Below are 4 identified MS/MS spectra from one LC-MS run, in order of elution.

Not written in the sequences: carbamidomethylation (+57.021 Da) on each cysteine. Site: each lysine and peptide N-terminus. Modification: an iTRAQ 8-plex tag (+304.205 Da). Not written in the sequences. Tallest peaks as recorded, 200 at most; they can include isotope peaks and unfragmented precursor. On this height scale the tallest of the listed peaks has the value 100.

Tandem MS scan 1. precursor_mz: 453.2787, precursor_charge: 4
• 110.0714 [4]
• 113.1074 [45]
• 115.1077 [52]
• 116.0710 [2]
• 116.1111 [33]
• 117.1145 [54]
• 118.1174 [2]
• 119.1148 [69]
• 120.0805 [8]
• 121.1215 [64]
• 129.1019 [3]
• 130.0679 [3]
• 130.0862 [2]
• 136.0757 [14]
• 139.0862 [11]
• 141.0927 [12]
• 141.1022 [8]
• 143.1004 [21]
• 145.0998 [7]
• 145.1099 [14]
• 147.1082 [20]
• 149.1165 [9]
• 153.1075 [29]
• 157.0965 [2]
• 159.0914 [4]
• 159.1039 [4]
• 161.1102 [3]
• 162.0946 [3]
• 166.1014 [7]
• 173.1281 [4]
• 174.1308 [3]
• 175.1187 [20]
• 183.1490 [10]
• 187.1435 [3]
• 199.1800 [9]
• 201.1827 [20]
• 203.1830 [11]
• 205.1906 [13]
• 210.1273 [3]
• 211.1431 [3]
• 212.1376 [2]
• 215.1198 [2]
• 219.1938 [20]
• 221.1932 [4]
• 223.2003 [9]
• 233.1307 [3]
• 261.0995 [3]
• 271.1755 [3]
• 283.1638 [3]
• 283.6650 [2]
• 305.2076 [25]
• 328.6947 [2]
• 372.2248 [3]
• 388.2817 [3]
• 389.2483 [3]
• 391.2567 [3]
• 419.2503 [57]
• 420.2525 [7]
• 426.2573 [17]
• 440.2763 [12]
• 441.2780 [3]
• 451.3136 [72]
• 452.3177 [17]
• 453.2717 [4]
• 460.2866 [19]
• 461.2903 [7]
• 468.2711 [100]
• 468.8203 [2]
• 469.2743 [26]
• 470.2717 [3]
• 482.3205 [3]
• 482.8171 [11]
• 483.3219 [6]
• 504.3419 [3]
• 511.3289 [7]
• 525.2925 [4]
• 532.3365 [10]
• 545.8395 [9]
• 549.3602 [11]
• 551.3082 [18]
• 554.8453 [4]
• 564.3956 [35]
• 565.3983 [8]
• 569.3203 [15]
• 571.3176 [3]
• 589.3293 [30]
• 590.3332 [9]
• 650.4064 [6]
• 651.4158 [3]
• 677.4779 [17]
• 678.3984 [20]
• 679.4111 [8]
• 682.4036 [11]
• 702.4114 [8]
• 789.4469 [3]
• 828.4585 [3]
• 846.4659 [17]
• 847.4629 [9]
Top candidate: NLKGSLEATLR
Match probability: 0.99
Peak annotations:
* 113.1074 = reporter
* 115.1077 = reporter
* 116.1111 = reporter
* 117.1145 = reporter
* 118.1174 = reporter
* 119.1148 = reporter
* 121.1215 = reporter
* 175.1187 = y1
* 271.1755 = y2-17
* 372.2248 = y3-17
* 389.2483 = y3
* 391.2567 = a1
* 419.2503 = b1
* 420.2525 = b1 isotope
* 460.2866 = y4
* 461.2903 = y4 isotope
* 482.8171 = b3^2+
* 483.3219 = b3^2+ isotope
* 504.3419 = a2
* 511.3289 = b4^2+
* 532.3365 = b2
* 545.8395 = b5-18^2+
* 554.8453 = b5^2+
* 571.3176 = y5-18
* 589.3293 = y5
* 590.3332 = y5 isotope
* 702.4114 = y6
* 789.4469 = y7
* 828.4585 = y8-18
* 846.4659 = y8
* 847.4629 = y8 isotope

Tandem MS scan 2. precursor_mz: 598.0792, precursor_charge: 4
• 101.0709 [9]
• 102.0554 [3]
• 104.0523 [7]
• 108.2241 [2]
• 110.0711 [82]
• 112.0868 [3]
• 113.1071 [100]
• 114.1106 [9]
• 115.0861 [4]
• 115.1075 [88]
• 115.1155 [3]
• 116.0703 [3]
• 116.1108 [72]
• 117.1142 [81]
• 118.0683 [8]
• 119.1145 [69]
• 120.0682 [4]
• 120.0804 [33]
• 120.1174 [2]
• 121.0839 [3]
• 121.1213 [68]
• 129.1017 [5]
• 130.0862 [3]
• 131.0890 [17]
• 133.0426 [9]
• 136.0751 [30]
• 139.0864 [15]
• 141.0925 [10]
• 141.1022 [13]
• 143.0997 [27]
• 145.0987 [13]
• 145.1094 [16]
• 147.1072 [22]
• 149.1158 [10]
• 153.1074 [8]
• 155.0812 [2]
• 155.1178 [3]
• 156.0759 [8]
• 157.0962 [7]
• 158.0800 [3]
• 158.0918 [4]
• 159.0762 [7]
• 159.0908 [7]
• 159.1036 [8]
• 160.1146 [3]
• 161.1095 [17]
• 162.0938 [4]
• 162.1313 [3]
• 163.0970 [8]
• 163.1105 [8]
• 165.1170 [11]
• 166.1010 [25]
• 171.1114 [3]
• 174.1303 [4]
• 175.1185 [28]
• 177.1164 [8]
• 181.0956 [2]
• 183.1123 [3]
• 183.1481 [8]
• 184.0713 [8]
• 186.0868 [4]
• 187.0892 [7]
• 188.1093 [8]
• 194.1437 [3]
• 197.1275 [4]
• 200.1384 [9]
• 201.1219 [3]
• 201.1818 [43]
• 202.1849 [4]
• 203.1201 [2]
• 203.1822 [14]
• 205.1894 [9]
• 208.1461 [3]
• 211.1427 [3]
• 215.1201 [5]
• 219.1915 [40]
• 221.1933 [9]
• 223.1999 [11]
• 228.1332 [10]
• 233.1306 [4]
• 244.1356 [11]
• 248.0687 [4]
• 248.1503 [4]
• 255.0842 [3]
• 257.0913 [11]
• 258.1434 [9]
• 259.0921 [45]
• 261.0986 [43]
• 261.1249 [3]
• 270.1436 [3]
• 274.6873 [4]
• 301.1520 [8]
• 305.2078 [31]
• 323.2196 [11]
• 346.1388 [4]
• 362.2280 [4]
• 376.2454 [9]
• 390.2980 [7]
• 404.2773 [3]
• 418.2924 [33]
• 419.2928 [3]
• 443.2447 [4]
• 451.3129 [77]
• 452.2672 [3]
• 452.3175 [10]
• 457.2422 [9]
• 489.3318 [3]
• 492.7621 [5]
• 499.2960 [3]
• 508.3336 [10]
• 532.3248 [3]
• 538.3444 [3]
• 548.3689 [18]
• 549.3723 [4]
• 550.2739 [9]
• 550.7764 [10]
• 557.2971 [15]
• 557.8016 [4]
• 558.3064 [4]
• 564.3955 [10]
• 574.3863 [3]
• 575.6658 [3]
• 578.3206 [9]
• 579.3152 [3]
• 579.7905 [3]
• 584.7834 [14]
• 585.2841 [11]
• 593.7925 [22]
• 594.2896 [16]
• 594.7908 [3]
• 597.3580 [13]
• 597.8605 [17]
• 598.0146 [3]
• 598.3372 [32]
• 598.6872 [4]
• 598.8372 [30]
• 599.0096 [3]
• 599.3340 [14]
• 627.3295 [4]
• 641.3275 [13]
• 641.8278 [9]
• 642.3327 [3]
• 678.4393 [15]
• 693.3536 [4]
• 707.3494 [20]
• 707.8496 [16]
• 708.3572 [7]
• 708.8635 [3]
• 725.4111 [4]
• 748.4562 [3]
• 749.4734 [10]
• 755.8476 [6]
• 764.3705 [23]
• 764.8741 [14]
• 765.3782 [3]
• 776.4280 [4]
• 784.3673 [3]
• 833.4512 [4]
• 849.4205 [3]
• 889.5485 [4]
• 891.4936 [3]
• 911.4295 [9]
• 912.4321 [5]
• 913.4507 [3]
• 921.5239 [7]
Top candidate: LCPTHADSLNNLANIK
Match probability: 0.99
Peak annotations:
* 110.0711 = H immonium
* 113.1071 = reporter
* 114.1106 = reporter
* 115.1075 = reporter
* 115.1155 = reporter
* 116.1108 = reporter
* 117.1142 = reporter
* 119.1145 = reporter
* 120.1174 = reporter
* 121.1213 = reporter
* 133.0426 = C(cam) immonium
* 305.2078 = tag ion
* 390.2980 = a1
* 418.2924 = b1
* 419.2928 = b1 isotope
* 451.3129 = y1
* 452.3175 = y1 isotope
* 457.2422 = b5^2+
* 492.7621 = b6^2+
* 550.2739 = b7^2+
* 550.7764 = b7^2+ isotope
* 564.3955 = y2
* 578.3206 = b2
* 584.7834 = b8-18^2+
* 585.2841 = b8-18^2+ isotope
* 593.7925 = b8^2+
* 594.2896 = b8^2+ isotope
* 594.7908 = b8^2+ 2nd isotope
* 641.3275 = b9-18^2+
* 641.8278 = b9-18^2+ isotope
* 642.3327 = b9-18^2+ 2nd isotope
* 678.4393 = y3
* 707.3494 = b10^2+
* 707.8496 = b10^2+ isotope
* 708.3572 = b10^2+ 2nd isotope
* 708.8635 = b10^2+ 3rd isotope
* 749.4734 = y4
* 764.3705 = b11^2+
* 764.8741 = b11^2+ isotope
* 765.3782 = b11^2+ 2nd isotope
* 913.4507 = b14^2+

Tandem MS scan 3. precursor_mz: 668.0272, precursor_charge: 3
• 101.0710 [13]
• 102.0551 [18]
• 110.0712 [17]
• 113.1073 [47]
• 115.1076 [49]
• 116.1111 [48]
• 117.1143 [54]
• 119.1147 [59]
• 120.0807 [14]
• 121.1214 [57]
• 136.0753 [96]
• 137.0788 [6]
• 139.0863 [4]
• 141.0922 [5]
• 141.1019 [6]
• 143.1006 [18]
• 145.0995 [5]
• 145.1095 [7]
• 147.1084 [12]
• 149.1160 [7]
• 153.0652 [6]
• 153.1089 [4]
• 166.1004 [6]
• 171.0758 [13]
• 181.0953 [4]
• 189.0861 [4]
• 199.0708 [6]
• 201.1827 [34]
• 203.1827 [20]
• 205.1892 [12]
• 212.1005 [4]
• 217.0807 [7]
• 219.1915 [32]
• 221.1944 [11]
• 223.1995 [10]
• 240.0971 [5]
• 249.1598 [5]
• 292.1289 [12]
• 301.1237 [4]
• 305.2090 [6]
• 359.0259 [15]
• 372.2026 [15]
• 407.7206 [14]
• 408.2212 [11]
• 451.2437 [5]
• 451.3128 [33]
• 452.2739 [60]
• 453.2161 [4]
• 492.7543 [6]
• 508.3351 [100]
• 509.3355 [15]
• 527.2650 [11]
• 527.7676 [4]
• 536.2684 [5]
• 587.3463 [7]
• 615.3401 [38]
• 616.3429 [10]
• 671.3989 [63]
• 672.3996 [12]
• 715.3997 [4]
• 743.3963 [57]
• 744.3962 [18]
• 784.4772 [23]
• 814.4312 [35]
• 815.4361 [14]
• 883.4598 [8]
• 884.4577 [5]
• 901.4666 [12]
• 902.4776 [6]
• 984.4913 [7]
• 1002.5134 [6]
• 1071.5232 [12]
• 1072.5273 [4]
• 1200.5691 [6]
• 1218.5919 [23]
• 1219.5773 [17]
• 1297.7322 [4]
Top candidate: FYQASTSELYGK
Match probability: 0.99
Peak annotations:
* 101.0710 = Q immonium
* 102.0551 = E immonium
* 113.1073 = reporter
* 115.1076 = reporter
* 116.1111 = reporter
* 117.1143 = reporter
* 119.1147 = reporter
* 121.1214 = reporter
* 136.0753 = Y immonium
* 137.0788 = Y immonium isotope
* 171.0758 = int(ST-18)
* 189.0861 = int(ST)
* 199.0708 = int(SE-18)
* 217.0807 = int(SE)
* 292.1289 = int(YQ)
* 305.2090 = tag ion
* 451.3128 = y1
* 452.2739 = b1
* 508.3351 = y2
* 509.3355 = y2 isotope
* 587.3463 = a2
* 615.3401 = b2
* 616.3429 = b2 isotope
* 671.3989 = y3
* 672.3996 = y3 isotope
* 715.3997 = a3
* 743.3963 = b3
* 744.3962 = b3 isotope
* 784.4772 = y4
* 814.4312 = b4
* 815.4361 = b4 isotope
* 883.4598 = b5-18
* 884.4577 = b5-18 isotope
* 901.4666 = b5
* 902.4776 = b5 isotope
* 984.4913 = b6-18
* 1002.5134 = b6
* 1071.5232 = b7-18
* 1072.5273 = b7-18 isotope
* 1200.5691 = b8-18
* 1218.5919 = b8

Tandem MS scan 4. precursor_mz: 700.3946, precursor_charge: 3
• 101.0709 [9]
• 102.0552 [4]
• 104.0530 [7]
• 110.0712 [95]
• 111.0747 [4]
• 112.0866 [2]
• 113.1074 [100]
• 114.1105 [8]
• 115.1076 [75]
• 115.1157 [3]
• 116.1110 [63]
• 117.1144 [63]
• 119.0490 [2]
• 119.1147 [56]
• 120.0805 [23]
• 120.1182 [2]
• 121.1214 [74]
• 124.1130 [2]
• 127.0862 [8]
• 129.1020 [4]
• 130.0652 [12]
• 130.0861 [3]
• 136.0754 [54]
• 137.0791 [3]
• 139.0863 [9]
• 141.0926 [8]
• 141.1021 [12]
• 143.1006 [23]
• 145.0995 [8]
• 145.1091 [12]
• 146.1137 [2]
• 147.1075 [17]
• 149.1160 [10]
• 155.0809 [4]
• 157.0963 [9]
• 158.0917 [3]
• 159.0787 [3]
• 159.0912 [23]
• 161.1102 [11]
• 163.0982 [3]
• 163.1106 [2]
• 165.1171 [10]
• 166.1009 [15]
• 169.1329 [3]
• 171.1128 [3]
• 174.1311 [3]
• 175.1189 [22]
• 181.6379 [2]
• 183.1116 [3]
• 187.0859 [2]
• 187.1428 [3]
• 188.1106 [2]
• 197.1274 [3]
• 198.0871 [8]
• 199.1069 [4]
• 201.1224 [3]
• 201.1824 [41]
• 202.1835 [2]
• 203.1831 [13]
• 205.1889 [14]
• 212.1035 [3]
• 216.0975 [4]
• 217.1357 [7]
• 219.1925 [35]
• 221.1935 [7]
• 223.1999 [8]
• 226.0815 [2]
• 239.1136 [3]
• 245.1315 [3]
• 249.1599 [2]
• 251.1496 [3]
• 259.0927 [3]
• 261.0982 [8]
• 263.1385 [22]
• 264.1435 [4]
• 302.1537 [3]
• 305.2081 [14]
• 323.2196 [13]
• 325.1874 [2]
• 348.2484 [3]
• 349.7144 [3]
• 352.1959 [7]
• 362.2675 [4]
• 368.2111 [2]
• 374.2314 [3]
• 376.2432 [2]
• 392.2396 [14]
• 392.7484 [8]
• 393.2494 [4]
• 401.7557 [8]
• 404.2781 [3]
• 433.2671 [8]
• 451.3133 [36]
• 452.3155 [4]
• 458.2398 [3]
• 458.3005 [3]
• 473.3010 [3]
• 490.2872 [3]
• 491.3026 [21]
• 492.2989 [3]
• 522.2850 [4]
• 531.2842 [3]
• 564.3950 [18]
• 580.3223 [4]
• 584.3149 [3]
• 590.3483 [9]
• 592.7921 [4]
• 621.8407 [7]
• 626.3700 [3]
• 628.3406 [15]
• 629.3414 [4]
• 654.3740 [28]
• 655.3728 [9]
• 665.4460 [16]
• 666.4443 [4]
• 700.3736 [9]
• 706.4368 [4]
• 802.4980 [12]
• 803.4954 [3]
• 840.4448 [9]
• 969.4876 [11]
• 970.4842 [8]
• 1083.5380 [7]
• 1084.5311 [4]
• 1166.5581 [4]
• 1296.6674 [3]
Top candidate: SVYWENTLHTLK
Match probability: 0.99
Peak annotations:
* 102.0552 = E immonium
* 110.0712 = H immonium
* 111.0747 = H immonium isotope
* 113.1074 = reporter
* 114.1105 = reporter
* 115.1076 = reporter
* 115.1157 = reporter
* 116.1110 = reporter
* 117.1144 = reporter
* 119.1147 = reporter
* 120.1182 = reporter
* 121.1214 = reporter
* 136.0754 = Y immonium
* 137.0791 = Y immonium isotope
* 159.0912 = W immonium
* 305.2081 = tag ion
* 352.1959 = int(TLH)
* 392.2396 = b1
* 392.7484 = y4-18^2+
* 393.2494 = y4-18^2+ isotope
* 401.7557 = y4^2+
* 451.3133 = y1
* 452.3155 = y1 isotope
* 458.3005 = y5^2+
* 473.3010 = b2-18
* 491.3026 = b2
* 564.3950 = y2
* 621.8407 = y8-17^2+
* 626.3700 = a3
* 654.3740 = b3
* 655.3728 = b3 isotope
* 665.4460 = y3
* 666.4443 = y3 isotope
* 802.4980 = y4
* 803.4954 = y4 isotope
* 840.4448 = b4
* 969.4876 = b5
* 970.4842 = b5 isotope
* 1083.5380 = b6
* 1166.5581 = b7-18

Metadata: Peptides were generated by digestion with trypsin. Acquisition was done on Q Exactive.